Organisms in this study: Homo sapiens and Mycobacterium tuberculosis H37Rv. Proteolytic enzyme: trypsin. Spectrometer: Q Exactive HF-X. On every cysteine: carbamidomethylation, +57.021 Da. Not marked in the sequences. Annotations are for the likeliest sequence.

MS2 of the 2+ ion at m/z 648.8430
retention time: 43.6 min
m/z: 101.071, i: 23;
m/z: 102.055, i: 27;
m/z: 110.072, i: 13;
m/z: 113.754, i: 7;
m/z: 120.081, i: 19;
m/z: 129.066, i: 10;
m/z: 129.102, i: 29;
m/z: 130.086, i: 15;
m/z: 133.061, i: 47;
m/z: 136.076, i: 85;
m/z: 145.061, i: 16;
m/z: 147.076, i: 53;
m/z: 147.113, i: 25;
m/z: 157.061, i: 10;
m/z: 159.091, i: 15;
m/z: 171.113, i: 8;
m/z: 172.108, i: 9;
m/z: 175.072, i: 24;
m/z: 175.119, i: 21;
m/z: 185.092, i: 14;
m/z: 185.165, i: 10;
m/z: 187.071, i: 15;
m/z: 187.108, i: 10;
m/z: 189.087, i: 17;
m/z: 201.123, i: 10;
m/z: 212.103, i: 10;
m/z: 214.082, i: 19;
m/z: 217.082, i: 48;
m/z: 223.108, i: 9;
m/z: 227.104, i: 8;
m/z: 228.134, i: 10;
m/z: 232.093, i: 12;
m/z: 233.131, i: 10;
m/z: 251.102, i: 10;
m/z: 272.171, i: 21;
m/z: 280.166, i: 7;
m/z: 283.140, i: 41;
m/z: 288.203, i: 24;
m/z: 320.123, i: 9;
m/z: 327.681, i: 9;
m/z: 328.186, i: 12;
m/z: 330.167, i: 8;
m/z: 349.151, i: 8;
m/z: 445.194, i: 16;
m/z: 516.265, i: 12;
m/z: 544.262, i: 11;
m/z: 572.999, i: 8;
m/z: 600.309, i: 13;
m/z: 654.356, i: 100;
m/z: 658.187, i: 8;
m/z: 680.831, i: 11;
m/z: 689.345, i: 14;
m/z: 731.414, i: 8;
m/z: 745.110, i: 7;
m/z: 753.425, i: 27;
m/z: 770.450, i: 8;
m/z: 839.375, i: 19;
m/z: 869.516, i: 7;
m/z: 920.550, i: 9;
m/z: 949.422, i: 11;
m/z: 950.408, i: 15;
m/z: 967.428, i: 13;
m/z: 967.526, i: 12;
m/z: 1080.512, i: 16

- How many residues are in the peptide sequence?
  12 residues in total.

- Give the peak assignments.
  * 102.055 = E immonium
* 175.119 = y1
* 189.087 = a2
* 217.082 = b2
* 288.203 = y2
* 327.681 = y6++
* 328.186 = int LDV
* 330.167 = b3
* 445.194 = b4
* 516.265 = a5
* 544.262 = b5
* 654.356 = y6
* 753.425 = y7
* 967.526 = y9

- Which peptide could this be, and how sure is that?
  SELDVVPPGDLR (secure, 99%)

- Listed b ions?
  b2, b3, b4 and b5.

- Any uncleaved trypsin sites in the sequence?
  There are none.

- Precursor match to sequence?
  Calculation gives m/z 648.8433, hence an error of -0.5 ppm.